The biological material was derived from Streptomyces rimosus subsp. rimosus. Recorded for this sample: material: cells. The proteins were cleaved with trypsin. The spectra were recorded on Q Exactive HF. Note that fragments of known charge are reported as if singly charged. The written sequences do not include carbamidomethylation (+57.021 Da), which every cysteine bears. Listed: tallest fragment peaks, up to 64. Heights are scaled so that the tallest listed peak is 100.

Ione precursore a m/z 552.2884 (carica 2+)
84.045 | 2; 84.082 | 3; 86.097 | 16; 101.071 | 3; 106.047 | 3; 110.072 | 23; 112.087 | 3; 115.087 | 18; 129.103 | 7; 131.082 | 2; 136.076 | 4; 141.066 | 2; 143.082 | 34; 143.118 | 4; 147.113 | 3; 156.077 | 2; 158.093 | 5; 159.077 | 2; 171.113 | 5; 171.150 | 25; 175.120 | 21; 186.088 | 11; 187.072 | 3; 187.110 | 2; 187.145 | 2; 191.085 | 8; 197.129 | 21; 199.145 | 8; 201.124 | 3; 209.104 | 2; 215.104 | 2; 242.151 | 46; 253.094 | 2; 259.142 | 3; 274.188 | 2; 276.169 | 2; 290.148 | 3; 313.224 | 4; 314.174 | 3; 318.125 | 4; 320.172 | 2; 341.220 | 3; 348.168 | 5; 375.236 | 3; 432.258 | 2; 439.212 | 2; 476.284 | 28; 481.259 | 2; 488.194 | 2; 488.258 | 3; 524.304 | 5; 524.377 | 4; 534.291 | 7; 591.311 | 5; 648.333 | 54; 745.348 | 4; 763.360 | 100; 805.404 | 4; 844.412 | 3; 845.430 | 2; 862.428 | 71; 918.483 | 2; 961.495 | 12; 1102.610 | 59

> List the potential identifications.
{"AAVVDGDTVTR": "secure, 99%"}

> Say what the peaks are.
112.087 is R-NH3 immonium, 115.087 is a2, 143.082 is b2, 143.118 is int AV-CO, 158.093 is y1-NH3, 171.113 is int AV, 171.150 is int VV-CO, 175.120 is y1, 187.110 is int VD-CO, 199.145 is int VV, 201.124 is int TV, 215.104 is int VD, 242.151 is b3, 259.142 is y2-NH3, 276.169 is y2, 313.224 is a4, 314.174 is int VVD, 341.220 is b4, 375.236 is y3, 476.284 is y4, 591.311 is y5, 648.333 is y6, 745.348 is y7-H2O, 763.360 is y7, 844.412 is y8-H2O, 862.428 is y8, 961.495 is y9

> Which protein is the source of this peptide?
Ferrous iron efflux protein F (SRIMR7_25110, A0ABY3Z586), residues 232 to 242.

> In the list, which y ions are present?
y1, y2, y3, y4, y5, y6, y7, y8 and y9.

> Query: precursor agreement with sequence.
Since the calculated m/z is 552.2882, the error works out to +0.4 ppm.